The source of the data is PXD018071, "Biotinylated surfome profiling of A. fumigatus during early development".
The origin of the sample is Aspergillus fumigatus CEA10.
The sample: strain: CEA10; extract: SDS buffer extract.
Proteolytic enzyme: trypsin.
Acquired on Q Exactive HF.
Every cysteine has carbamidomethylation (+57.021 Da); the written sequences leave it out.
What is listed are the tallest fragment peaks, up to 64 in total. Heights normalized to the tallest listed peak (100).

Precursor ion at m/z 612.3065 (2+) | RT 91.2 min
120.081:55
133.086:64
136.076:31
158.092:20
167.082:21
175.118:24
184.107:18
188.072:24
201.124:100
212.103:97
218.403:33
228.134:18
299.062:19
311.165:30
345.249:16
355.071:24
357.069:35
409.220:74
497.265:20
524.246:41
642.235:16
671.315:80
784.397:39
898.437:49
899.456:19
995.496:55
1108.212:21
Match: DLPNLFDFSR
Reliability: firm
Modifications: none
Molecular formula: C56H82N14O17
Precursor error: +0.2 ppm
Matched intensity: 64%
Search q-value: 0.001
Protein's organism: Aspergillus fumigatus
Residues the ladder does not order: D1-L2, F8-S9
Identified fragments:
120.081:55 = immonium F
133.086:64 = unassigned
136.076:31 = unassigned
158.092:20 = y1-NH3
167.082:21 = unassigned
175.118:24 = y1
184.107:18 = PN-CO internal
188.072:24 = unassigned
201.124:100 = a2
212.103:97 = PN internal
218.403:33 = unassigned
228.134:18 = NL internal
299.062:19 = unassigned
311.165:30 = unassigned
345.249:16 = unassigned
355.071:24 = unassigned
357.069:35 = unassigned
409.220:74 = y3
497.265:20 = unassigned
524.246:41 = y4
642.235:16 = unassigned
671.315:80 = y5
784.397:39 = y6
898.437:49 = y7
899.456:19 = unassigned
995.496:55 = y8
1108.212:21 = unassigned